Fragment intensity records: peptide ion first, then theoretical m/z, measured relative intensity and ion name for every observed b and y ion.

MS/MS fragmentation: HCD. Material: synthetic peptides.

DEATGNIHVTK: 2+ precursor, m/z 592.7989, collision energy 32
mz=147.113 | I=284 | id=y_1; mz=245.077 | I=999 | id=b_2; mz=248.160 | I=239 | id=y_2; mz=316.114 | I=299 | id=b_3; mz=347.229 | I=185 | id=y_3; mz=384.722 | I=62 | id=y_7++; mz=417.162 | I=90 | id=b_4; mz=435.246 | I=175 | id=y_8++; mz=470.764 | I=290 | id=y_9++; mz=484.288 | I=223 | id=y_4
mz=597.372 | I=100 | id=y_5; mz=711.415 | I=77 | id=y_6; mz=768.436 | I=537 | id=y_7; mz=838.369 | I=98 | id=b_8; mz=869.484 | I=607 | id=y_8; mz=940.521 | I=458 | id=y_9

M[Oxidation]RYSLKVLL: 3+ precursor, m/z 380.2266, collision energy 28
mz=132.102 | I=999 | id=y_1; mz=245.186 | I=146 | id=y_2; mz=277.623 | I=40 | id=b_4++; mz=304.144 | I=100 | id=b_2; mz=447.747 | I=354 | id=b_7++; mz=467.207 | I=97 | id=b_3; mz=472.349 | I=203 | id=y_4; mz=504.289 | I=234 | id=b_8++; mz=554.239 | I=232 | id=b_4; mz=585.433 | I=73 | id=y_5
mz=667.323 | I=547 | id=b_5; mz=795.418 | I=343 | id=b_6; mz=894.487 | I=41 | id=b_7

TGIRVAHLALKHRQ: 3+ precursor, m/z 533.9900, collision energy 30
mz=147.076 | I=387 | id=y_1; mz=220.622 | I=36 | id=y_3++; mz=284.669 | I=73 | id=y_4++; mz=303.178 | I=62 | id=y_2; mz=341.211 | I=92 | id=y_5++; mz=368.217 | I=999 | id=b_7++; mz=376.730 | I=185 | id=y_6++; mz=424.759 | I=588 | id=b_8++; mz=433.272 | I=295 | id=y_7++; mz=440.236 | I=523 | id=y_3
mz=460.277 | I=772 | id=b_9++; mz=501.801 | I=66 | id=y_8++; mz=516.819 | I=158 | id=b_10++; mz=568.331 | I=493 | id=y_4; mz=580.867 | I=135 | id=b_11++; mz=586.854 | I=35 | id=y_10++; mz=598.367 | I=171 | id=b_6; mz=681.415 | I=552 | id=y_5; mz=735.426 | I=607 | id=b_7; mz=752.453 | I=575 | id=y_6
mz=848.510 | I=93 | id=b_8; mz=865.537 | I=101 | id=y_7; mz=919.547 | I=67 | id=b_9; mz=1032.631 | I=36 | id=b_10

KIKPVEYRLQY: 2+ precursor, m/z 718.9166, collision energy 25
mz=182.081 | I=16 | id=y_1; mz=242.186 | I=241 | id=b_2; mz=310.140 | I=6 | id=y_2; mz=370.281 | I=296 | id=b_3; mz=467.334 | I=6 | id=b_4; mz=507.808 | I=18 | id=b_8++; mz=534.280 | I=54 | id=y_8++; mz=564.350 | I=7 | id=b_9++; mz=566.402 | I=11 | id=b_5; mz=579.325 | I=12 | id=y_4
mz=598.327 | I=734 | id=y_9++; mz=628.380 | I=74 | id=b_10++; mz=654.869 | I=89 | id=y_10++; mz=695.445 | I=39 | id=b_6; mz=742.388 | I=87 | id=y_5; mz=871.431 | I=44 | id=y_6; mz=970.499 | I=33 | id=y_7; mz=1067.552 | I=999 | id=y_8; mz=1195.647 | I=98 | id=y_9; mz=1308.731 | I=28 | id=y_10

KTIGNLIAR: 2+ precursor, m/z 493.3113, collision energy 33
mz=175.119 | I=146 | id=y_1; mz=230.150 | I=86 | id=b_2; mz=246.156 | I=51 | id=y_2; mz=343.234 | I=25 | id=b_3; mz=359.240 | I=65 | id=y_3; mz=378.740 | I=8 | id=y_7++; mz=400.255 | I=8 | id=b_4; mz=429.264 | I=5 | id=y_8++; mz=472.324 | I=65 | id=y_4; mz=514.298 | I=5 | id=b_5
mz=586.367 | I=99 | id=y_5; mz=627.382 | I=26 | id=b_6; mz=643.389 | I=707 | id=y_6; mz=740.466 | I=16 | id=b_7; mz=756.473 | I=927 | id=y_7; mz=811.504 | I=8 | id=b_8; mz=857.520 | I=999 | id=y_8

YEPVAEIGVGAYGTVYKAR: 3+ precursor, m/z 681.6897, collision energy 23
mz=175.119 | I=19 | id=y_1; mz=246.156 | I=7 | id=y_2; mz=293.113 | I=657 | id=b_2; mz=369.219 | I=6 | id=y_6++; mz=374.251 | I=8 | id=y_3; mz=390.166 | I=24 | id=b_3; mz=397.730 | I=9 | id=y_7++; mz=479.261 | I=9 | id=y_8++; mz=489.234 | I=29 | id=b_4; mz=514.780 | I=6 | id=y_9++
mz=537.314 | I=25 | id=y_4; mz=543.291 | I=30 | id=y_10++; mz=560.271 | I=28 | id=b_5; mz=592.825 | I=28 | id=y_11++; mz=621.336 | I=121 | id=y_12++; mz=677.878 | I=94 | id=y_13++; mz=689.314 | I=8 | id=b_6; mz=737.430 | I=8 | id=y_6; mz=742.399 | I=92 | id=y_14++; mz=777.917 | I=341 | id=y_15++
mz=794.452 | I=59 | id=y_7; mz=802.398 | I=8 | id=b_7; mz=827.452 | I=68 | id=y_16++; mz=875.978 | I=999 | id=y_17++; mz=957.515 | I=45 | id=y_8; mz=1028.552 | I=9 | id=y_9; mz=1085.574 | I=39 | id=y_10; mz=1086.547 | I=25 | id=b_11; mz=1241.664 | I=27 | id=y_12